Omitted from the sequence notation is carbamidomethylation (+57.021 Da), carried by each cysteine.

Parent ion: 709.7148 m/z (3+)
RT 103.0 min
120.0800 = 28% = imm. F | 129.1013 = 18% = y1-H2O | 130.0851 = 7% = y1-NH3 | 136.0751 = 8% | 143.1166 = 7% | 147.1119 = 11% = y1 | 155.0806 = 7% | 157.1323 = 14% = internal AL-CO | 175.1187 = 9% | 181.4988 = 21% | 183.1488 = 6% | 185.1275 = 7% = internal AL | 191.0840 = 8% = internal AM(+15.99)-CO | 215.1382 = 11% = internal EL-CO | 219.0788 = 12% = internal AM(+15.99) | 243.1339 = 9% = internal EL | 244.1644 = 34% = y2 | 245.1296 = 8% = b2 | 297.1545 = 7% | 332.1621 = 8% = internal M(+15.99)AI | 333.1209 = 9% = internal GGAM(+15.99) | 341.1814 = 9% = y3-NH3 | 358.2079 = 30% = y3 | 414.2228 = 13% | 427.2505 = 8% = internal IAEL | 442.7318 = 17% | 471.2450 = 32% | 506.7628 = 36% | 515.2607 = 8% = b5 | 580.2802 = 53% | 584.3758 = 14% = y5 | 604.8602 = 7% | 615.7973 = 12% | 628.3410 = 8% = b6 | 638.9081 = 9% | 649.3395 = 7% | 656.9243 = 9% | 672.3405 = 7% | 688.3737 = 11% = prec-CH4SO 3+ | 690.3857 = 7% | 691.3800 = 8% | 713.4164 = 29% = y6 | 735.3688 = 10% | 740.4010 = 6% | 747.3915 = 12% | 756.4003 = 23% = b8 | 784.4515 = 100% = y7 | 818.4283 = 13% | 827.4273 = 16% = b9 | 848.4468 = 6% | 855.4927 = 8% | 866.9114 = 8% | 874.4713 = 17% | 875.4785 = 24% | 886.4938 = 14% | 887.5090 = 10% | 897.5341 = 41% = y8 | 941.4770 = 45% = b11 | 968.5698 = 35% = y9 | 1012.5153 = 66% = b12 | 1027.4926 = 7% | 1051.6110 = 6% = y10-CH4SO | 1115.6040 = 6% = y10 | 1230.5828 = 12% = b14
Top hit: PFAQALGAAGGAM(+15.99)AIAELINPK
P(correct): 0.40
Could also be: FPAQALGAAGGAM(+15.99)AIAELINPK, probability 0.35
These differ by one swap of neighbours.

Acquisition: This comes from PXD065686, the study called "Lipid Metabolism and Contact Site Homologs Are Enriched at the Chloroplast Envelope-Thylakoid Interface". The sample originates from Lathyrus oleraceus. The sample: material: chloroplast membrane fraction; extract: sucrose gradient membrane fraction, in-gel tryptic digest. Peptides were generated by digestion with trypsin. Recorded on Orbitrap Eclipse.